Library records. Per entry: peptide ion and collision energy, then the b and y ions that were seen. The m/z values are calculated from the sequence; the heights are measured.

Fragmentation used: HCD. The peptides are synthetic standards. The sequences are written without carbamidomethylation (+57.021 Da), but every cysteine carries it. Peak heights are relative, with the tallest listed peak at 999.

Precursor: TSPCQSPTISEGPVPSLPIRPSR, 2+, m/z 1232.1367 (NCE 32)
175.119 359 y1
359.204 604 y3
574.229 110 b5
609.870 71 y11^2+
638.380 308 y12^2+
661.261 157 b6
725.442 242 y6
746.418 93 y14^2+
838.526 77 y7
902.010 588 y17^2+
945.526 305 y18^2+
972.445 163 b9
1009.555 115 y19^2+
1022.611 232 y9
1059.478 71 b10
1138.097 843 y21^2+
1181.613 131 y22^2+
1188.520 206 b11
1218.732 142 y11
1245.542 95 b12
1275.753 999 y12
1441.663 149 b14
1604.912 72 y15
1803.012 105 y17

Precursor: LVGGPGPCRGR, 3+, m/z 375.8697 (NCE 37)
175.119 137 y1
194.624 6 y3^2+
213.160 83 b2
232.140 135 y2
270.181 6 b3
274.640 3 y4^2+
323.166 95 y5^2+
351.677 67 y6^2+
388.242 16 y3
400.203 298 y7^2+
428.714 176 y8^2+
457.225 999 y9^2+
506.759 210 y10^2+
548.272 11 y4
645.325 39 y5
702.346 46 y6
799.399 7 y7
856.421 31 y8
913.442 5 y9

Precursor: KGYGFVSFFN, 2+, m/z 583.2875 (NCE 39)
133.061 999 y1
186.124 31 b2
280.129 265 y2
349.187 49 b3
370.192 11 b7^2+
406.208 34 b4
427.198 5 y3
553.277 174 b5
652.345 131 b6
739.377 125 b7
886.446 138 b8
1033.514 20 b9

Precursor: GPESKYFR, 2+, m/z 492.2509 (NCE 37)
155.081 603 b2
175.119 236 y1
284.124 123 b3
307.176 10 y4^2+
322.187 136 y2
350.692 29 y5^2+
371.156 30 b4
415.214 18 y6^2+
463.740 214 y7^2+
485.251 448 y3
499.251 10 b5
613.346 293 y4
662.314 13 b6
700.378 999 y5
829.420 722 y6
926.473 12 y7

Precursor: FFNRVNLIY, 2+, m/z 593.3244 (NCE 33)
182.081 312 y1
283.148 3 b4^2+
295.165 131 y2
332.682 10 b5^2+
389.703 219 b6^2+
408.249 2 y3
409.187 4 b3
446.245 117 b7^2+
502.787 3 b8^2+
565.288 96 b4
664.357 56 b5
778.399 428 b6
891.484 999 b7
1004.568 168 b8
1038.573 27 y8

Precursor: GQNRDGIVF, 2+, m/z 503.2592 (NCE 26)
166.086 484 y1
186.087 45 b2
265.155 317 y2
371.186 53 b7^2+
420.720 82 b8^2+
456.231 33 b4
571.258 17 b5
628.280 35 b6
706.388 9 y6
741.364 999 b7
820.431 85 y7
840.432 658 b8

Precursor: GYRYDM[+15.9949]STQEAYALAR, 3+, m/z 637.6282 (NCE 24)
175.119 77 y1
246.156 163 y2
297.174 89 y5^2+
332.692 15 y6^2+
359.240 240 y3
377.193 75 b3
397.214 20 y7^2+
401.663 125 b6^2+
430.277 539 y4
445.179 50 b7^2+
461.243 73 y8^2+
495.703 110 b8^2+
511.767 46 y9^2+
540.257 22 b4
559.732 170 b9^2+
593.341 999 y5
624.253 385 b10^2+
655.283 108 b5
659.772 179 b11^2+
664.378 812 y6
686.314 14 y12^2+
741.304 40 b12^2+
767.846 17 y13^2+
776.822 31 b13^2+
793.420 713 y7
802.319 203 b6
845.896 12 y14^2+
889.351 137 b7
921.479 427 y8
990.399 210 b8
1022.527 40 y9
1109.559 22 y10
1118.457 94 b9
1247.500 36 b10
1318.537 48 b11

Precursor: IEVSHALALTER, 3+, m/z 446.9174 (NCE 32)
175.119 354 y1
243.134 398 b2
259.650 11 y4^2+
283.650 176 b5^2+
295.169 1 y5^2+
304.162 78 y2
319.169 103 b6^2+
342.202 7 b3
351.711 2 y6^2+
375.711 12 b7^2+
405.209 373 y3
411.229 10 b8^2+
429.234 5 b4
455.759 999 y8^2+
499.275 608 y9^2+
518.293 383 y4
518.295 383 b10^2+
548.809 302 y10^2+
566.293 45 b5
582.817 3 b11^2+
589.330 787 y5
613.330 425 y11^2+
637.330 118 b6
702.414 733 y6
750.414 22 b7
773.452 859 y7
821.452 38 b8
910.510 106 y8
997.543 127 y9

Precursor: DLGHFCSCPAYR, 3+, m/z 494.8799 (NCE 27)
175.119 40 y1
229.118 53 b2
253.640 204 y4^2+
333.655 26 y5^2+
338.182 44 y2
365.652 38 b6^2+
409.169 36 b7^2+
409.219 82 y3
423.199 40 b4
457.186 6 y7^2+
489.184 13 b8^2+
506.272 999 y4
570.267 51 b5
599.250 17 y9^2+
627.761 139 y10^2+
666.303 49 y5
684.303 11 y11^2+
730.298 99 b6
753.335 42 y6
817.330 104 b7
913.365 29 y7
977.360 24 b8
1060.434 60 y8

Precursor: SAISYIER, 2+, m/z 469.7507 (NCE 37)
159.076 203 b2
175.119 296 y1
272.160 35 b3
290.658 3 y4^2+
304.162 64 y2
359.193 9 b4
417.246 121 y3
580.309 271 y4
667.341 999 y5
780.425 258 y6
851.462 18 y7

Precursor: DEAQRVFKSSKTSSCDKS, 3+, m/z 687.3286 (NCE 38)
106.050 287 y1
234.145 638 y2
245.077 999 b2
300.640 179 b5^2+
316.114 176 b3
349.172 175 y3
444.173 94 b4
509.202 169 y4
531.272 286 b9^2+
543.740 118 y10^2+
596.234 195 y5
600.274 636 b5
638.836 367 b11^2+
681.322 241 y12^2+
683.266 323 y6
689.360 127 b12^2+
699.342 618 b6
784.314 685 y7
846.410 697 b7
856.407 290 b15^2+
908.455 124 y16^2+
912.409 285 y8
913.921 482 b16^2+
974.505 591 b8
999.441 145 y9
1086.473 182 y10

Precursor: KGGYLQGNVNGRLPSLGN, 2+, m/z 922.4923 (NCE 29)
186.124 94 b2
243.145 96 b3
303.166 100 y3
406.208 368 b4
487.251 833 y5
519.293 539 b5
600.335 217 y6
622.828 119 b12^2+
647.351 583 b6
679.370 220 b13^2+
704.373 101 b7
727.897 147 b14^2+
771.413 426 b15^2+
813.458 385 y8
818.416 171 b8
827.955 681 b16^2+
856.466 539 b17^2+
858.445 201 y17^2+
917.484 262 b9
927.501 594 y9
1026.569 257 y10
1031.527 138 b10
1140.612 183 y11
1197.633 999 y12
1325.692 519 y13
1357.734 203 b13
1438.776 96 y14

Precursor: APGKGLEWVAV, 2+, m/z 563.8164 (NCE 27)
118.086 338 y1
169.097 65 b2
189.123 999 y2
226.119 77 b3
354.214 91 b4
420.224 280 b8^2+
469.758 497 b9^2+
505.277 188 b10^2+
524.319 98 b6
528.298 150 y10^2+
653.362 358 b7
839.441 957 b8
938.509 996 b9
958.536 92 y9
1009.547 216 b10